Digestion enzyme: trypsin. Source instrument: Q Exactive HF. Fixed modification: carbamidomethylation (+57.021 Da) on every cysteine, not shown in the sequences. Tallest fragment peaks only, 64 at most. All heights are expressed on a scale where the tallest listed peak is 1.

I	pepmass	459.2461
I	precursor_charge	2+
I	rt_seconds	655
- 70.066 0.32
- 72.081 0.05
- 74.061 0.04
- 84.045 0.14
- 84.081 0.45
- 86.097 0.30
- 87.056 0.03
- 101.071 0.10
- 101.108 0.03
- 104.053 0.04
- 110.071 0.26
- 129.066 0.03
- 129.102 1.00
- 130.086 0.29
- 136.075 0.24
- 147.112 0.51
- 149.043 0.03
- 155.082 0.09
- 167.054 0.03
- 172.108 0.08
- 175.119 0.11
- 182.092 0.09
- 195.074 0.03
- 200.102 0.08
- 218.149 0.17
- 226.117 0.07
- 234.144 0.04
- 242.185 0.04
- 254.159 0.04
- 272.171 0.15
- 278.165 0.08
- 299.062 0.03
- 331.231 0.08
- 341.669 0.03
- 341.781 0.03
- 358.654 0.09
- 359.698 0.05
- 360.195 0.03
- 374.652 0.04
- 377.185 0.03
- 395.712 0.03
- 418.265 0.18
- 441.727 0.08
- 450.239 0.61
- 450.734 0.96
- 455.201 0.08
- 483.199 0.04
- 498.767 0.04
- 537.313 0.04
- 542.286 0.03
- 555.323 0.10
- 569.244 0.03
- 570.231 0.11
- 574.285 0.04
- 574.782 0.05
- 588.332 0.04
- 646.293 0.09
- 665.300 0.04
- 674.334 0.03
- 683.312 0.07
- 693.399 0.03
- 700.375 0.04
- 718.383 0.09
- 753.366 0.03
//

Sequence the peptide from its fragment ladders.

The uncharged mass of the precursor at m/z 459.2461 (2+) is 916.478 Da.

y ladder (C-terminus first), start = water + proton (19.018):
y1 147.112: +128.094 = K
y2 218.149: +71.037 = A
y3 331.231: +113.082 = L/I
y4 418.265: +87.034 = S
y5 555.323: +137.058 = H
y6 718.383: +163.060 = Y
Last y -> MH+ (whole peptide): 199.10 = a gap that could be A + Q

Combined: [gap 199.10]YHSLAK. These steps give only the mass of each gap. Leu and Ile weigh the same, so both are written L.

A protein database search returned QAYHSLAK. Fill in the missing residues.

199.10 Da is QA, whose residues add up to 199.096.
Whole peptide: calculated 916.477 Da, measured 916.478.

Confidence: 0.99
Peak annotations:
129.10,y1-H2O
450.73,parent-NH3^2+
450.24,parent-H2O^2+
147.11,y1
84.08,immonium K-NH3
86.10,immonium L/I
130.09,y1-NH3
110.07,immonium H
136.08,immonium Y
418.27,y4
218.15,y2
84.05,immonium Q-NH3
570.23,b5-NH3
555.32,y5
101.07,a1
718.38,y6
182.09,b2-H2O
172.11,a2
278.17,y5^2+
331.23,y3
200.10,b2
683.31,b6-NH3
359.70,y6^2+
700.38,y6-H2O
483.20,b4-NH3
537.31,y5-H2O
101.11,immonium K
377.19,b7-H2O^2+
341.67,b6-H2O^2+
753.37,b7-H2O
569.24,b5-H2O